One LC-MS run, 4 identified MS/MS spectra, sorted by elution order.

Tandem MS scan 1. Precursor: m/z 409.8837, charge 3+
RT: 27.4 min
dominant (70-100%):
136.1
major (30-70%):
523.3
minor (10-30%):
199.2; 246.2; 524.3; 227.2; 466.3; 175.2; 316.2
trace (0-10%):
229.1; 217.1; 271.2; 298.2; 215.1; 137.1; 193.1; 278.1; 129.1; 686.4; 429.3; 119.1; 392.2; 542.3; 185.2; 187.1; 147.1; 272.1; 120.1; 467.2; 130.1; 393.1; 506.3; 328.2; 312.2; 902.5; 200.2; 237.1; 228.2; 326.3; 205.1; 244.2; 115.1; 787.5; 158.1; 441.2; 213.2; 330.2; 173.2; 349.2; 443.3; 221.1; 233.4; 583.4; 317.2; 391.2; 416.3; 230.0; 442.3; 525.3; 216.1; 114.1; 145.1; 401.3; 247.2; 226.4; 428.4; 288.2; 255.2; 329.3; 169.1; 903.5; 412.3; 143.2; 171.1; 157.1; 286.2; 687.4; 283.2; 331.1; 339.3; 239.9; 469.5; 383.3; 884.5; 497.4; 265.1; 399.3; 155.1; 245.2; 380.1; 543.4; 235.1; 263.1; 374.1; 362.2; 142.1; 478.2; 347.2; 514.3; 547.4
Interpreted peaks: y1 +R (175.2), y2 +A (246.2), y4 +GY (466.3), y5 +G (523.3), y6 +Y (686.4), y7 +T (787.5), y8 +D (902.5), b2 +II (227.2), b3 +V (326.3), b4 +D (441.2), b5 +T (542.3), y1-NH3 (158.1), y2-NH3 (229.1), y3-H2O (391.2), a2 (199.2), immonium Y (136.1), y4 isotope (467.2), y5 isotope (524.3), b5 isotope (543.4), y8 isotope (903.5)
Match: IIVDTYGGYAR 99%
Formula: C56H86N14O17 | Mass error: -0.2 ppm | Organism: Ruminiclostridium cellulolyticum | Order not shown by the fragments: G8-Y9

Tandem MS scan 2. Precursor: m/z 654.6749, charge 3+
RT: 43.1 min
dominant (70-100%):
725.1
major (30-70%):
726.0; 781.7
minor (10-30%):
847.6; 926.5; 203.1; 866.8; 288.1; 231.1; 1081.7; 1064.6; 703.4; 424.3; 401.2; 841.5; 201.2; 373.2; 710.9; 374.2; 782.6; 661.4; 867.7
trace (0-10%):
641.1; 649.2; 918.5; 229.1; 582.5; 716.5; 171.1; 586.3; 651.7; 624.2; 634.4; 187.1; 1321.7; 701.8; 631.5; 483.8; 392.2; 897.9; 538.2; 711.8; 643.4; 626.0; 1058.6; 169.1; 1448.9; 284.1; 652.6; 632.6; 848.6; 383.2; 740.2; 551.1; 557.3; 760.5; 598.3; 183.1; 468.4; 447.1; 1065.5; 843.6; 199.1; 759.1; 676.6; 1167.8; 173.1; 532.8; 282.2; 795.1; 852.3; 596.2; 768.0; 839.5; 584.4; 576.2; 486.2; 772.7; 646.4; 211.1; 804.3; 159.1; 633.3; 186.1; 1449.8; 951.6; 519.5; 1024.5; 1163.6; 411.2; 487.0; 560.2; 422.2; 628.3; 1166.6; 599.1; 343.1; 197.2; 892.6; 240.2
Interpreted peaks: y4 (486.2), y5 +A (557.3), y9 (951.6), y11++ +ES (584.4), y12++ +I (641.1), y13++ +A (676.6), y14++ +P (725.1), y15++ +I (781.7), y17++ +GI (866.8), b2 +TE (231.1), b3 +G (288.1), b4 +I (401.2), b4++ (201.2), b14++ (703.4), b4-H2O (383.2), a2 (203.1), a4 (373.2)
Match: TEGIIPAIESSHAVAHAMK 99%
Formula: C85H140N24O27S | Mass error: -0.6 ppm | Organism: Ruminiclostridium cellulolyticum | Order not shown by the fragments: T1-E2, E9-S10, S11-V14, H16-K19

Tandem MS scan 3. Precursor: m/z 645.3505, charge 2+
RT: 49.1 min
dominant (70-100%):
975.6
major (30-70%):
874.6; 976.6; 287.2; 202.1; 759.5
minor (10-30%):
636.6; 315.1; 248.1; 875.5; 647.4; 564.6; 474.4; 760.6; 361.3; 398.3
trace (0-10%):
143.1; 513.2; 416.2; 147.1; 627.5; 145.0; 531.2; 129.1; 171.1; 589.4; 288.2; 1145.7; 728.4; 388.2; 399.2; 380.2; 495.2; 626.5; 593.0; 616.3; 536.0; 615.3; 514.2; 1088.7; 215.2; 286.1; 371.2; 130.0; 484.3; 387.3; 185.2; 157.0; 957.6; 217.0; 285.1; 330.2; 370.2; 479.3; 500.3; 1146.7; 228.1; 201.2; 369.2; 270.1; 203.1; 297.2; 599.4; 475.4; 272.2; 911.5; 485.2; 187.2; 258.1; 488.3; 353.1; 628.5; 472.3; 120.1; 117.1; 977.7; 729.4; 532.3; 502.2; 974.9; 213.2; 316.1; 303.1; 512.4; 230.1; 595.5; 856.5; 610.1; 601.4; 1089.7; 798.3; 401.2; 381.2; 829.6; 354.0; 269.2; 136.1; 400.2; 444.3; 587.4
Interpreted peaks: y1 +K (147.1), y2 +T (248.1), y3 +L (361.3), y4 +L (474.4), y5 +D (589.4), y7 +LG (759.5), y8 +D (874.6), y9 +T (975.6), y10 +L (1088.7), y11 +G (1145.7), b2 +SG (145.0), b3 +G (202.1), b4 +L (315.1), b5 +T (416.2), b6 +D (531.2), y1-H2O (129.1), y2-H2O (230.1), y8-H2O (856.5), y9-H2O (957.6), y11-H2O++ (564.6), b4-H2O (297.2), b5-H2O (398.3), b6-H2O (513.2), b9-H2O (798.3), b10-H2O (911.5), a2 (117.1), a4 (287.2), a5 (388.2), precursor-H2O++ (636.6), y4 isotope (475.4), b6 isotope (532.3), y7 isotope (760.6), y8 isotope (875.5), y9 isotope (976.6), y10 isotope (1089.7), y11 isotope (1146.7)
Match: SGGLTDLGDLLTK 99%
Formula: C55H96N14O21 | Mass error: -0.8 ppm | Organism: Ruminiclostridium cellulolyticum | Order not shown by the fragments: S1-G2, L7-G8

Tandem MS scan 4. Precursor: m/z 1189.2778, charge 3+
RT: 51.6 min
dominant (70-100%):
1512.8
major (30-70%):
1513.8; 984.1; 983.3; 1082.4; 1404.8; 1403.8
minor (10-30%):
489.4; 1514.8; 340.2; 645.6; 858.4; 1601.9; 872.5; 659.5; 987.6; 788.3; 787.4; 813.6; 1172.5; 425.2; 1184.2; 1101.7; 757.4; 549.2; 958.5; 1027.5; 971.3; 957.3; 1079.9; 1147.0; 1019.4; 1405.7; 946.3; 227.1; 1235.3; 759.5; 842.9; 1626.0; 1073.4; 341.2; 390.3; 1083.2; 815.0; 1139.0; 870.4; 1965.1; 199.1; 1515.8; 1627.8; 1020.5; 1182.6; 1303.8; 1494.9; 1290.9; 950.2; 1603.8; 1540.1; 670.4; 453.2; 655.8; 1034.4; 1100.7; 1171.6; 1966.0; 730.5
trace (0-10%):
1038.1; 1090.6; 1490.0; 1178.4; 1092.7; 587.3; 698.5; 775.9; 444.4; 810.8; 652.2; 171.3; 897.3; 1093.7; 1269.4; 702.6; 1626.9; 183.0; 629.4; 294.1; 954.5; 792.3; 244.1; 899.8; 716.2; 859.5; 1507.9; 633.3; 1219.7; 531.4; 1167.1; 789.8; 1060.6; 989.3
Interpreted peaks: y4 (390.3), y5 +V (489.4), y7 +AV (659.5), y8 +A (730.5), y9 +G (787.4), y11 +EA (987.6), y12 +L (1100.7), y13 +A (1171.6), y16 +PED (1512.8), y17 +L (1626.0), y17++ (813.6), y18++ +I (870.4), y20 +PE (1965.1), y20++ (983.3), y22++ +PT (1082.4), y23++ +N (1139.0), b5 (549.2), b7 +PI (759.5), b8 +I (872.5), b10 +FA (1090.6), b12++ +QA (645.6), b13 +N (1403.8), b13++ (702.6), b15 +PT (1601.9), b18++ +PEI (971.3), b19++ +L (1027.5), b29++ (1490.0), b5-H2O (531.4), y16 isotope (1513.8), y17 isotope (1626.9), y20 isotope (1966.0)
Match: SM[+15.9949]AKDPIIFAQANPTPEILPEDALEAGAAVVGTGR 99%
Formula: C156H253N41O52S | Mass error: -0.5 ppm | Organism: Ruminiclostridium cellulolyticum | Order not shown by the fragments: S1-D5, P6-I7, F9-A10, Q11-A12, P14-T15, P16-E17, P20-D22, E25-A26, G32-R35

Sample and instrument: Conditions of this sample: organism: Ruminiclostridium cellulolyticum + Desulfovibrio vulgaris + Methanospirillum hungatei + Methanosaeta concilii; strain: H10 + Hildenborough + JF-1 + GP6; material: cells (quad-culture cell pellet); medium: modified VM medium with 10 g/L cellulose. Protein cleavage by trypsin. For these measurements the instrument was LTQ Orbitrap Elite and fragmentation was done by HCD. Fragment m/z values are accurate only to about 0.5.